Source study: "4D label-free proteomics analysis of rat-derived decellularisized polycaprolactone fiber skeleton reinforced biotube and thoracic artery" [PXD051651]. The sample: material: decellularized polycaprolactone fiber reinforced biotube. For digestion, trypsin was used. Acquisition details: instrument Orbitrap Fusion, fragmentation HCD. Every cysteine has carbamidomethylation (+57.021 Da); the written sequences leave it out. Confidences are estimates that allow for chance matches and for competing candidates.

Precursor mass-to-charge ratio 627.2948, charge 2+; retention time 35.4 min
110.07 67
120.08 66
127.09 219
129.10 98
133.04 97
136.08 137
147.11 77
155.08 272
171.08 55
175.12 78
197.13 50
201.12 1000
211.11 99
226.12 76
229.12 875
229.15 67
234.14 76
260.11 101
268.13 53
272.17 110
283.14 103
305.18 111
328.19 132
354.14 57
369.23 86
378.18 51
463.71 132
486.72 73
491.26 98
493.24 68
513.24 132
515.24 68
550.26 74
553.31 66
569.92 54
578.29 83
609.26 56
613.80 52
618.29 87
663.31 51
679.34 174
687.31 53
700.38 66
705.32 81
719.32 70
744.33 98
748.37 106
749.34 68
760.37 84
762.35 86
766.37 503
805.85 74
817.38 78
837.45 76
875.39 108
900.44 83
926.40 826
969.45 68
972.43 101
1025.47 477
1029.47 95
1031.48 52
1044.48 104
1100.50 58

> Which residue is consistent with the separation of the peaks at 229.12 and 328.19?
Peak-to-peak difference 99.07; matches valine (V), residue mass 99.07.

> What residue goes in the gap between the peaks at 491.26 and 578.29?
Taking the difference yields 87.03, in agreement with serine (S), residue mass 87.03.

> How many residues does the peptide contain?
It contains 11 residues.

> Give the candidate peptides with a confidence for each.
DIVCSTSWASK
Probability: 99%

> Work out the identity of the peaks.
147.11 = y1 | 234.14 = y2 | 305.18 = y3 | 491.26 = y4 | 578.29 = y5 | 679.34 = y6 | 766.37 = y7 | 926.40 = y8 | 463.71 = y8²⁺ | 1025.47 = y9 | 513.24 = y9²⁺ | 229.12 = b2 | 328.19 = b3 | 129.10 = y1-H2O | 748.37 = y7-H2O | 749.34 = y7-NH3 | 211.11 = b2-H2O | 201.12 = a2 | 618.29 = p-H2O²⁺ | 260.11 = internal VC | 133.04 = imm(C(cam))

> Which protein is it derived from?
Collagen alpha-1(XIV) chain (Col14a1, A6HRH1), residues 1417 to 1427 (not unique: other genes encoding it, 1).